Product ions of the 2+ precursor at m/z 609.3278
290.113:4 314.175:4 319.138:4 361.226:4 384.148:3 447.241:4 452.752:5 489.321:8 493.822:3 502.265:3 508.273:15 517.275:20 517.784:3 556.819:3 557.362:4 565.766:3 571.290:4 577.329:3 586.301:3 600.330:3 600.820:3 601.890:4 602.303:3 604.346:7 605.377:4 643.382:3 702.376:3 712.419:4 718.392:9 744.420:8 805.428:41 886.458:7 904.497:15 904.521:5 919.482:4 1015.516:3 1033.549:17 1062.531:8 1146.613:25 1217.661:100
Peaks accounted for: y3 +SVR at 361.226; y4 +K at 489.321; y5 +D at 604.346; y6 +N at 718.392; y7 +S at 805.428; y8 +V at 904.497; y8^2 at 452.752; y9 +E at 1033.549; y9^2 at 517.275; y10 +L at 1146.613; b3 +ALE at 314.175; y9-H2O^2 at 508.273; p-H2O^2 at 600.330; p-NH3^2 at 600.820; p at 1217.661
ID: ALEVSNDKSVR [0.99]
Monoisotopic mass: 1216.6412 Da | Mass error: -0.1 ppm | Matched intensity: 73% | Cleavages seen: 8 of 10 | Precursor neutral mass: 1216.641 Da | Order not shown by the fragments: S9-R11

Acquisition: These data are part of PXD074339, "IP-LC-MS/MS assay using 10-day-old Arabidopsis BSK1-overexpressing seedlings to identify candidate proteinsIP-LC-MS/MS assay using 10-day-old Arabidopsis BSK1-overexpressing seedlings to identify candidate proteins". The sample comes from Arabidopsis thaliana. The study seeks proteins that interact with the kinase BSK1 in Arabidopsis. Conditions of this sample: material: seedlings; time: 10 days; extract: anti-GFP immunoprecipitation. Peptides were generated by digestion with trypsin. Fragment spectra were generated by CID and measured on timsTOF Pro.